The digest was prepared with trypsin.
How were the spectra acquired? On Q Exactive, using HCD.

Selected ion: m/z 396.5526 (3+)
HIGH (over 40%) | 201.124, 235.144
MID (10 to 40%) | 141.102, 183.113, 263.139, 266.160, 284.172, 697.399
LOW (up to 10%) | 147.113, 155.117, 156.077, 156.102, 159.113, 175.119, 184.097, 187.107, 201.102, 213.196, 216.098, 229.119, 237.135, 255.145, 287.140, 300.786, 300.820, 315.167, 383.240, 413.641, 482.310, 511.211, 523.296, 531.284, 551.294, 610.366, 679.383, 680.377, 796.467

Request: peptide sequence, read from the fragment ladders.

A precursor at m/z 396.5526 with charge 3+ means a neutral mass of 1186.636 Da.

y ladder, starting at 19.018 for water plus a proton, read from the C-terminus:
y1 147.113: +128.095 = K
y2 284.172: +137.059 = H
y3 383.240: +99.068 = V
y4 482.310: +99.070 = V
y5 610.366: +128.056 = Q
y6 697.399: +87.033 = S
y7 796.467: +99.068 = V
Intact peptide (MH+) less the final y ion: 391.18 = a gap of unknown composition

Sequence with mass gaps: [391.18]VSQVVHK.

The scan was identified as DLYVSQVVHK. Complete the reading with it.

- DLY: calculated 391.174, observed 391.18
Peptide mass: 1186.635 Da (calculated).

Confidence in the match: 0.99
Interpreted peaks: 147.113 (y1) | 284.172 (y2) | 383.240 (y3) | 482.310 (y4) | 610.366 (y5) | 697.399 (y6) | 796.467 (y7) | 229.119 (b2) | 266.160 (y2-H2O) | 679.383 (y6-H2O) | 680.377 (y6-NH3) | 201.124 (a2) | 159.113 (internal VS-CO) | 187.107 (internal VS) | 216.098 (internal SQ) | 235.144 (internal YV-CO) | 237.135 (internal VH) | 263.139 (internal YV) | 315.167 (internal VSQ)